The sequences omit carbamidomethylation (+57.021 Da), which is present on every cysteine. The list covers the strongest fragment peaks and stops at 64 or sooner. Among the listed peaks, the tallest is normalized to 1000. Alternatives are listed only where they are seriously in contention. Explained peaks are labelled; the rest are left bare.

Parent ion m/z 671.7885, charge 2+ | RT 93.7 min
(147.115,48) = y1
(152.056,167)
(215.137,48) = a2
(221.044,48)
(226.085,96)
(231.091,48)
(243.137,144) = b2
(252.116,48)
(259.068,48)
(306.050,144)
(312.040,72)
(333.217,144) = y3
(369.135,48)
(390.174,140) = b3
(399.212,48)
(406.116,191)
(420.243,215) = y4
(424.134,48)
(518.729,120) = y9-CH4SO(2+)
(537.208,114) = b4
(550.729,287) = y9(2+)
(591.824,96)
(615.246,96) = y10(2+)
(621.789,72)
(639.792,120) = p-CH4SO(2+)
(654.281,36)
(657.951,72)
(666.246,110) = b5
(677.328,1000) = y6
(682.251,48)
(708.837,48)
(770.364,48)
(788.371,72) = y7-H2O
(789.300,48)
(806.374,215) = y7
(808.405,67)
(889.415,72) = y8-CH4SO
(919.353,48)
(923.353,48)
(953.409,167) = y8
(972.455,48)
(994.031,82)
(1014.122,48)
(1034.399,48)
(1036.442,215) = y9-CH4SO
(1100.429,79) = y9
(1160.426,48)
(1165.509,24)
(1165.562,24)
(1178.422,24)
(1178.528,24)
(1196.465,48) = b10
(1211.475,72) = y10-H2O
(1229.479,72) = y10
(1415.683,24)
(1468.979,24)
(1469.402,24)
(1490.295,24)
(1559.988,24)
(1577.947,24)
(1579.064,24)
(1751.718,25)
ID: LEM(ox)M(ox)EPCSSVK
Est. probability: 0.99
Formula: C53H91N13O21S3; Error: +0.7 ppm; Intensity explained: 62%; Bonds covered: 8 of 10; Measured neutral mass: 1341.562 Da; Residues the ladder does not order: P6-C7, S9-V10

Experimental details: Derived from Arabidopsis thaliana. Protease: trypsin. Instrument = TripleTOF 5600.